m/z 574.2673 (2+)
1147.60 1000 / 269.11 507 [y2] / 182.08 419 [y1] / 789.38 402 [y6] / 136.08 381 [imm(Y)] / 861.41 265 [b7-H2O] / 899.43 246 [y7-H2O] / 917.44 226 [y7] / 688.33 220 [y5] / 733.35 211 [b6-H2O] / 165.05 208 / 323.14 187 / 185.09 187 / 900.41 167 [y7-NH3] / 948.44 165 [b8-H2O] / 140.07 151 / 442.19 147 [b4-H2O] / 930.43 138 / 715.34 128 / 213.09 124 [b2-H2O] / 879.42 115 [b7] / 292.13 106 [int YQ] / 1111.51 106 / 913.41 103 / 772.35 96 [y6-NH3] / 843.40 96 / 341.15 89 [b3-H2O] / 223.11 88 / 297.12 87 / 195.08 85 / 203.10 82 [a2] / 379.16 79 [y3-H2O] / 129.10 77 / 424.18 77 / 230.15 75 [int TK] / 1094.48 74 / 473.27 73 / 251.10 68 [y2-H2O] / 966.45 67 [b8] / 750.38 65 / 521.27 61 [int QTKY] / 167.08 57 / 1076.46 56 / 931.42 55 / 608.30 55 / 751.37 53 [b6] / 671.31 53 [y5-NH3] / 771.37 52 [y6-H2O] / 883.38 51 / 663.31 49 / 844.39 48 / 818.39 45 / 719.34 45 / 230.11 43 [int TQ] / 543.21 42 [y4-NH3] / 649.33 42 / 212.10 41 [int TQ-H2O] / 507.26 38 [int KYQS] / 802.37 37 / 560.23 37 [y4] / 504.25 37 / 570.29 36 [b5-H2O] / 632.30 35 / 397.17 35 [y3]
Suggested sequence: ETQTKYQSY [0.99]
Modifications: none; Theoretical neutral mass: 1146.5193 Da; Protein match: Histone-lysine N-methyltransferase NSD3 (NSD3, Q9BZ95); Residues: 81-89; Order not fixed by the main ion series: E1-T2

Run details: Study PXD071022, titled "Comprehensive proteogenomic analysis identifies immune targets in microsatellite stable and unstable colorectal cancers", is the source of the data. The sample was obtained from Homo sapiens. Sample details: material: primary tumor tissue (large intestine); clinical group: colorectal adenocarcinoma; extract: HLA class I peptides (W6/32 immunoprecipitation). These are peptides measured without any protease digest. The instrument was Orbitrap Ascend.